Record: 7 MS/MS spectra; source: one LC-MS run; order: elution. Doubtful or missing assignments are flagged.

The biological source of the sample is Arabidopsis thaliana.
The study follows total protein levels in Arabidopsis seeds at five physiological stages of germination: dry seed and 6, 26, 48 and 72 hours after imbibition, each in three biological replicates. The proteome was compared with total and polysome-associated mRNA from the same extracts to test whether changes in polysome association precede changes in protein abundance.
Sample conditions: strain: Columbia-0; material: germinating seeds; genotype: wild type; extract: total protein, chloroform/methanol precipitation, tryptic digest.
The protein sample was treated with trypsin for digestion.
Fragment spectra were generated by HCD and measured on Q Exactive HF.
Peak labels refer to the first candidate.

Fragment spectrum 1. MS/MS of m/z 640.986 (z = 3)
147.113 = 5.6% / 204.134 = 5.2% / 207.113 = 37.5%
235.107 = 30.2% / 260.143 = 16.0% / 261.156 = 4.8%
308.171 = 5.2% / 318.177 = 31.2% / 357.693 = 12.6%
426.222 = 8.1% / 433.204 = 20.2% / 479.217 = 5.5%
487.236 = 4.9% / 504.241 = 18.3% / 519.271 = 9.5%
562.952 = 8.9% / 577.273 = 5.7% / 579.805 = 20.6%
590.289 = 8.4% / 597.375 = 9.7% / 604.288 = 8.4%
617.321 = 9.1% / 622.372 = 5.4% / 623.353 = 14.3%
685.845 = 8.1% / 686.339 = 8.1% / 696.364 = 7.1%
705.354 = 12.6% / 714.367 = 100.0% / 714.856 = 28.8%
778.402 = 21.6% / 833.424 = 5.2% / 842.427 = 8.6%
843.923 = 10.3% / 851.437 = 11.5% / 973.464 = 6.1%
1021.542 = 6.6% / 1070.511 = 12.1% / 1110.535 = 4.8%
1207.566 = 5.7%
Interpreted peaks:
147.113: y1
204.134: y2
207.113: a2
235.107: b2
260.143: int. MK
261.156: y3
308.171: int. HGI
318.177: y4
357.693: y8^2
426.222: y9^2
433.204: y5
479.217: b9^2
504.241: y6
519.271: y16^3
562.952: y17^3
579.805: y12^2
604.288: b11^2
617.321: y7
685.845: y14^2
705.354: y15-H2O^2
778.402: y16^2
843.923: y17^2
851.437: y9
1021.542: y11
1070.511: b10
1207.566: b11
Hits:
1. AYMKGPDHGIHPLAN(+0.98)GGGK [99%]
Backbone bonds with an ion: 15 of 18 | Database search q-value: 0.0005 | Taxon: Arabidopsis thaliana

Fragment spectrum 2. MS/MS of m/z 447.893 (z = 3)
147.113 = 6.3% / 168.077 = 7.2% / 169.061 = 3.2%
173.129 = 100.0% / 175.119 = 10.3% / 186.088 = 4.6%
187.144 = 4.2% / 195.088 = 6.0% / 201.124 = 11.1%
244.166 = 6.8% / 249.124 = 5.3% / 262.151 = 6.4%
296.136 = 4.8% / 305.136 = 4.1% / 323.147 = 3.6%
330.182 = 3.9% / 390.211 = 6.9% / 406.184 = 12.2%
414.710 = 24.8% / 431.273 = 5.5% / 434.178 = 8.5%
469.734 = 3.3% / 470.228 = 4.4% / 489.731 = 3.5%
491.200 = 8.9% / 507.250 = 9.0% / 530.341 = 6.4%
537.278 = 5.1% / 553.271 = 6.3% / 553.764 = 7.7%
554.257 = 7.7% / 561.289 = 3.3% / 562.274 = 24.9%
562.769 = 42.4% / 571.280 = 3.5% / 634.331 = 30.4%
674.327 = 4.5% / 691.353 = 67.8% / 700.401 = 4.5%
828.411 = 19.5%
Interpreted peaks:
173.129: a2
175.119: y1
186.088: int. QG
195.088: int. HG
201.124: b2
262.151: y2
323.147: int. GQH
390.211: y3
414.710: y7^2
469.734: y8-H2O^2
470.228: y8-NH3^2
507.250: y9^2
537.278: y4
562.274: y10-H2O^2
562.769: y10-NH3^2
571.280: y10^2
634.331: y5
674.327: y6-NH3
691.353: y6
828.411: y7
Hits:
1. SLQGQHGPFQSR [99%]
Backbone bonds with an ion: 9 of 11 | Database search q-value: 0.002

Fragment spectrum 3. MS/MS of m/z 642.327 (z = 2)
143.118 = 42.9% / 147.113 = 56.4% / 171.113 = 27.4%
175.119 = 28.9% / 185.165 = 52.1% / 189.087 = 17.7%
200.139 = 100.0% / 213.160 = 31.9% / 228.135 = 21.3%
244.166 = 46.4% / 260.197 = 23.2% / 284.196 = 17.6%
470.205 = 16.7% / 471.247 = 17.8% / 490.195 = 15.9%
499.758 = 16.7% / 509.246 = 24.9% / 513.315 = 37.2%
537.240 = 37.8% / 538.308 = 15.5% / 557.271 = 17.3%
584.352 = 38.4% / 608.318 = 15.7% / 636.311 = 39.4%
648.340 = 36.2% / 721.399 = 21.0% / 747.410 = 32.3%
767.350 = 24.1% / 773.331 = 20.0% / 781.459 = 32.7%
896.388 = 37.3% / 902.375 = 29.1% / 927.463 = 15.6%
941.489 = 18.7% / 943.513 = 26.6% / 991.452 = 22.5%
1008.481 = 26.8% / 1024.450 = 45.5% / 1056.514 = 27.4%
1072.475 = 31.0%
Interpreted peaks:
143.118: a2
147.113: y1
171.113: b2
260.197: y2
471.247: y7^2
499.758: y8^2
509.246: a5
537.240: b5
557.271: y9^2
608.318: a6
636.311: b6
648.340: y5
747.410: y6
767.350: b7
896.388: b8
941.489: y7
1024.450: b9
Hits:
1. GLDGH(+57.02)VMEQLK [60%]
2. (+57.02)-GLDGHVMEQLK [15%]
Localization is not certain.

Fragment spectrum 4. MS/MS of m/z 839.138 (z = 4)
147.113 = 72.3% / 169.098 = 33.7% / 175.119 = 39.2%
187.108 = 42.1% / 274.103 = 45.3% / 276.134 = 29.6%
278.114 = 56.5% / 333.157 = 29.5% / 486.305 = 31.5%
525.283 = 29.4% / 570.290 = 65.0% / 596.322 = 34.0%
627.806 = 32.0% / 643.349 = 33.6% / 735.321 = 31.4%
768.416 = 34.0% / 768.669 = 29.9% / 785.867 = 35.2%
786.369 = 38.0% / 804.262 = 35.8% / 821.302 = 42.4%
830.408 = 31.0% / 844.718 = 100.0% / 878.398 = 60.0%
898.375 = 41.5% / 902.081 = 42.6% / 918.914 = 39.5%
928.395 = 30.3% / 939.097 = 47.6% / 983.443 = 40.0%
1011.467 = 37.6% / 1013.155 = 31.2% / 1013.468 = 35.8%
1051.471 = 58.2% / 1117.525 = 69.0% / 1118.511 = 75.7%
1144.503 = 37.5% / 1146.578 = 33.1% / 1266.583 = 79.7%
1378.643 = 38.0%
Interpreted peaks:
147.113: y1
169.098: b2-H2O
187.108: b2
274.103: int. SEG
276.134: int. FQ
333.157: int. GFQ
570.290: y10^2
627.806: y11^2
844.718: y21^3
878.398: y22^3
902.081: y23^3
918.914: y16^2
983.443: b17-NH3^2
1051.471: y18^2
1144.503: y19^2
1266.583: y21^2
Hits:
1. VSEGFQATPFWHQGHIC(+57.02)DDGRTDYAETVK selected as M+2 [90%]
Backbone bonds with an ion: 10 of 28 | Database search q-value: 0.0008

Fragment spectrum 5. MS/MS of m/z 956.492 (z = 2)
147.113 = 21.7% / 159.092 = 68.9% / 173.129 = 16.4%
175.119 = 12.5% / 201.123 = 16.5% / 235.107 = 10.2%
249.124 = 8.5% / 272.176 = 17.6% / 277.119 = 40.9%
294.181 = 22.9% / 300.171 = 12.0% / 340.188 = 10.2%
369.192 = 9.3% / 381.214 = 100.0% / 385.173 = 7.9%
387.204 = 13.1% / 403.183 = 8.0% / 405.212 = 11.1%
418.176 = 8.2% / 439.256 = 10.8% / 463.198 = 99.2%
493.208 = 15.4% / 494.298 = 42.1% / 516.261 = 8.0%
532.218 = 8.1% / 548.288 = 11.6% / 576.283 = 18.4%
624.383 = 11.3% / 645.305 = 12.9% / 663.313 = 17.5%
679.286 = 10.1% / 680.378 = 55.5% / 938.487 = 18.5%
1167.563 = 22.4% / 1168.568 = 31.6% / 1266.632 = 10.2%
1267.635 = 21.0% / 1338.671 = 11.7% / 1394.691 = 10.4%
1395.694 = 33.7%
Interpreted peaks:
173.129: a2
175.119: y1
201.123: b2
385.173: b4-H2O
403.183: b4
405.212: y3
938.487: y8
1167.563: y10
1168.568: y10 isotope
1266.632: y11
1267.635: y11 isotope
1394.691: y13
1395.694: y13 isotope
Hits:
1. SISDLGAVNDSVYAITER selected as M+2 [90%]
Backbone bonds with an ion: 8 of 17 | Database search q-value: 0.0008 | Taxon: Arabidopsis thaliana

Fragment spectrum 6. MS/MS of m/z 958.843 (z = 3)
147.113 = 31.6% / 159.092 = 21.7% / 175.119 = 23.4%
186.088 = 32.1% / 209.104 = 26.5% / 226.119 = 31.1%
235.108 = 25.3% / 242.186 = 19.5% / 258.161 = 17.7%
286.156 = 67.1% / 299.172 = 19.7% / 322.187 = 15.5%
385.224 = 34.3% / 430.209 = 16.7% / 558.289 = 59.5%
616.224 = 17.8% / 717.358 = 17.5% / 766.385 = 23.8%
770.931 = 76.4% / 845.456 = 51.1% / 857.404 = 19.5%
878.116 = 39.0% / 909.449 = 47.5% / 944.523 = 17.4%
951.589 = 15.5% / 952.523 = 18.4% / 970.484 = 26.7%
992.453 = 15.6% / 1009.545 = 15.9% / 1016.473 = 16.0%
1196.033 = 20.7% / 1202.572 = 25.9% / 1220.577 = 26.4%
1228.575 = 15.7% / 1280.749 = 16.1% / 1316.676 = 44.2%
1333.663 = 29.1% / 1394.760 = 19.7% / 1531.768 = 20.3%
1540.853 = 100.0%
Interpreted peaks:
147.113: y1
242.186: b2
616.224: int. PDSNSD
770.931: y12^2
857.404: b8
878.116: y22^3
951.589: y7
952.523: y15^2
970.484: b9
1202.572: b11-H2O
1220.577: b11
1280.749: y10
1316.676: y22^2
1333.663: b12
1540.853: y12
Hits:
1. KLPDSNSDLYSIPYSEIYRPFLKK selected as M+1 [90%]
Backbone bonds with an ion: 8 of 23 | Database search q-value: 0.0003

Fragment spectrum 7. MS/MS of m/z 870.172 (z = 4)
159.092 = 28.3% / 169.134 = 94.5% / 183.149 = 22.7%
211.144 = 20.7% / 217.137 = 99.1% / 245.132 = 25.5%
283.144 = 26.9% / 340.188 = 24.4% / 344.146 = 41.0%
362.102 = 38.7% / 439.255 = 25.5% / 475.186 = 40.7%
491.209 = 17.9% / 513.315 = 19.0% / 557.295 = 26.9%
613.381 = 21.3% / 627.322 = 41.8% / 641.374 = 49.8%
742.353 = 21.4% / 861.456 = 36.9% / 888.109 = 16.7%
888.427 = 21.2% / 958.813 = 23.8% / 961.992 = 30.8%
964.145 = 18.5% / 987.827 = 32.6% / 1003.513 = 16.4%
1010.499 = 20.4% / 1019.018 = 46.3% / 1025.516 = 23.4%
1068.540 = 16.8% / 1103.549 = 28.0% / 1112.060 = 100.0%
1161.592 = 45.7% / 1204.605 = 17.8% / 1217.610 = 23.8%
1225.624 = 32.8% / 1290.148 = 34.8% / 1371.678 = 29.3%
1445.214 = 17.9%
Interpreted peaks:
159.092: immonium W
217.137: a2
245.132: b2
344.146: int. DDI
362.102: int. MDD
475.186: b4
627.322: y6
742.353: y7
861.456: y15^2
961.992: y17^2
1010.499: y18-NH3^2
1019.018: y18^2
1103.549: y19-NH3^2
1112.060: y19^2
1161.592: y20^2
1225.624: y21^2
1290.148: y22^2
1371.678: y23^2
1445.214: y24^2
Hits:
1. IMDDIFYEQVWNSNPALRDWLKDHANASK selected as M+1 [90%]
Backbone bonds with an ion: 13 of 28 | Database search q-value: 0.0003